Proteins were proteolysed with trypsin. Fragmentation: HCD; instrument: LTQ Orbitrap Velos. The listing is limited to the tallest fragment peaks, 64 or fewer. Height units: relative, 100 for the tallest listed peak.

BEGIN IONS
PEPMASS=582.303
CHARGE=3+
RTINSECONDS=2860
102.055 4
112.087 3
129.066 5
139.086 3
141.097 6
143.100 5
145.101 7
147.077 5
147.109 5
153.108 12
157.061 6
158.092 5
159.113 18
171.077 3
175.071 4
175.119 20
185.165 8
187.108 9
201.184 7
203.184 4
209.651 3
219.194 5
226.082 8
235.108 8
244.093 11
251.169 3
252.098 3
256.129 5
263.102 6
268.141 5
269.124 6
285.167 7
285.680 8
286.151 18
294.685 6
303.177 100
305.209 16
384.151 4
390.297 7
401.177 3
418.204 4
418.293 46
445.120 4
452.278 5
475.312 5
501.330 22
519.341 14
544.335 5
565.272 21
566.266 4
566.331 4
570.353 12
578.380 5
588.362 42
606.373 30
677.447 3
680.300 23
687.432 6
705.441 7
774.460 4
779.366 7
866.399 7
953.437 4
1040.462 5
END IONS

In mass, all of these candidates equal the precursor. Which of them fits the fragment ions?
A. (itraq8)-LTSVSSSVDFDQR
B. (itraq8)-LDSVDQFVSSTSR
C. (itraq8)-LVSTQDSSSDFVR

A fits best. The matched b and y ions number 13 for A, 2 for B and 4 for C.

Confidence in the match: very high
Explained peaks: 112.087 imm. R-NH3, 147.077 SS-CO internal, 157.061 SS-H2O internal, 158.092 y1-NH3, 159.113 SV-CO internal, 175.071 SS internal, 175.119 y1, 187.108 SV internal, 235.108 DF-CO internal, 244.093 DQ internal, 263.102 DF internal, 285.167 y2-H2O, 286.151 y2-NH3, 303.177 y2, 305.209 whole tag, 390.297 a1, 401.177 y3-NH3, 418.204 y3, 418.293 b1, 501.330 b2-H2O, 519.341 b2, 565.272 y4, 566.266 y4 isotope, 578.380 a3, 588.362 b3-H2O, 606.373 b3, 677.447 a4, 680.300 y5, 687.432 b4-H2O, 705.441 b4, 774.460 b5-H2O, 779.366 y6, 866.399 y7, 953.437 y8, 1040.462 y9